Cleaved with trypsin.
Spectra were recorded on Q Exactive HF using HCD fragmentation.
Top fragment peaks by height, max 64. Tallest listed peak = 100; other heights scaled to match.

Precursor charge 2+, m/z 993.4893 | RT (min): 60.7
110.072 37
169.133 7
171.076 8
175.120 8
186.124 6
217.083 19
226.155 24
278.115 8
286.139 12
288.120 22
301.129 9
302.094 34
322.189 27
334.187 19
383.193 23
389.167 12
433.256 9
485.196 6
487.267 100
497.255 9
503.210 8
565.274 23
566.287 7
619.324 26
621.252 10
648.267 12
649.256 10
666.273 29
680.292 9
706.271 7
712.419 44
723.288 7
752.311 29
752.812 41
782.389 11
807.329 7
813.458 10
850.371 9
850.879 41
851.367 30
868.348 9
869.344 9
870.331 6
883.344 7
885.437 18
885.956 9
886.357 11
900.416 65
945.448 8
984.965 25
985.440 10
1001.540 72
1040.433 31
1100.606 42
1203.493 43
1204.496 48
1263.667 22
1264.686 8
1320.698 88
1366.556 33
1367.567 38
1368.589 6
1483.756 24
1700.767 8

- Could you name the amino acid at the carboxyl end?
  Lysine [K].

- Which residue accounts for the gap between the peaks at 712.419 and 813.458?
  The gap amounts to 101.039; the matching residue is threonine (T) at residue mass 101.048.

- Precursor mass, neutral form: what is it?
  1984.964 Da, which is the difference m/z − 1.00728 multiplied by 2.

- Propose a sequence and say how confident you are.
  TDATNYGYVTSTPKPGWK (confidence 90%)

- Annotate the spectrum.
  - b2, 217.083
- int. PK, 226.155
- int. NY, 278.115
- int. STP, 286.139
- b3, 288.120
- b4, 389.167
- b5-H2O, 485.196
- y4, 487.267
- b5, 503.210
- b6-H2O, 648.267
- b6-NH3, 649.256
- b6, 666.273
- b7-NH3, 706.271
- y6, 712.419
- b7, 723.288
- y7, 813.458
- b8-H2O, 868.348
- b8-NH3, 869.344
- y16²⁺, 885.437
- b8, 886.357
- precursor-NH3²⁺, 984.965
- b9, 985.440
- y9, 1001.540
- y10, 1100.606
- y11, 1263.667
- y12, 1320.698
- y13, 1483.756

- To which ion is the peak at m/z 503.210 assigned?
  Identity of m/z 503.210: b5 - the first 5 residues (TDATN), charge 1+.